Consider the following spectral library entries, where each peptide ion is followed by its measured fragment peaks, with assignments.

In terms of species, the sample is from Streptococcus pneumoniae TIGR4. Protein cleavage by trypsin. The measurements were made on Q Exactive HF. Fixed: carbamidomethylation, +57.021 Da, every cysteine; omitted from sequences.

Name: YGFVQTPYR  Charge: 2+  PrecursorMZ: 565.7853
> 896.38 -- 12
> 763.40 -- 30 <y6>
> 664.33 -- 33 <y5>
> 536.29 -- 24 <y4>
> 492.26 -- 11
> 418.21 -- 15 <y3-NH3>
> 368.16 -- 20 <b3>
> 245.12 -- 10
> 221.09 -- 29 <b2>
> 219.15 -- 14
> 175.12 -- 21 <y1>
> 147.11 -- 13
> 136.08 -- 66 <Imm-Y>
> 120.08 -- 100 <Imm-F>
> 86.10 -- 31
Reliability: very high

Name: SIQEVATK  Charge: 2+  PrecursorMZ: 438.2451
> 517.70 -- 7
> 340.16 -- 8
> 319.20 -- 9 <y3>
> 248.16 -- 9 <y2>
> 210.03 -- 25
> 201.13 -- 8 <b2>
> 183.45 -- 5
> 173.13 -- 100 <a2>
> 165.20 -- 6
> 147.11 -- 11 <y1>
> 139.48 -- 6
> 129.10 -- 9 <y1-H2O>
> 128.11 -- 8
> 101.07 -- 8 <Imm-Q>
> 86.10 -- 16 <Imm-L/I>
> 84.08 -- 7 <Imm-K-NH3>
> 72.08 -- 9 <Imm-V>
Reliability: high

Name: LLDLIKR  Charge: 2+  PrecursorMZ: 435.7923
> 821.39 -- 5
> 757.50 -- 4 <y6>
> 658.40 -- 7
> 645.40 -- 8
> 644.41 -- 24 <y5>
> 529.38 -- 13 <y4>
> 472.28 -- 5
> 416.29 -- 11 <y3>
> 379.25 -- 7 <y6(2+)>
> 342.20 -- 11 <b3>
> 322.71 -- 9 <y5(2+)>
> 227.18 -- 5 <b2>
> 220.46 -- 7
> 213.16 -- 5
> 201.12 -- 7
> 199.18 -- 48 <a2>
> 185.16 -- 17
> 175.12 -- 25 <y1>
> 169.13 -- 5
> 129.10 -- 8
> 86.10 -- 100 <Imm-L/I>
> 72.08 -- 7
Reliability: very high

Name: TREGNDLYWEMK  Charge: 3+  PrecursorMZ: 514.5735
> 787.39 -- 7
> 786.36 -- 15 <b7>
> 756.33 -- 21 <y5>
> 675.28 -- 5
> 673.29 -- 100 <b6>
> 656.27 -- 8 <b6-NH3>
> 601.30 -- 13
> 593.28 -- 31 <y4>
> 558.27 -- 15 <b5>
> 542.33 -- 7
> 523.14 -- 4
> 479.19 -- 14 <YWE internal>
> 407.19 -- 11 <y3>
> 389.18 -- 20 <y3-H2O>
> 381.09 -- 5
> 350.15 -- 20 <YW internal>
> 322.15 -- 11 <YW-CO internal>
> 316.13 -- 11 <WE internal>
> 278.15 -- 31 <y2>
> 258.16 -- 4 <b2>
> 257.09 -- 4
> 241.13 -- 11 <b2-NH3>
> 221.41 -- 5
> 191.08 -- 9
> 163.64 -- 5
> 159.09 -- 12 <Imm-W>
> 152.38 -- 3
> 147.11 -- 14 <y1>
> 136.08 -- 55 <Imm-Y>
> 130.08 -- 16
> 129.10 -- 14 <y1-H2O>
> 119.05 -- 5
Reliability: very high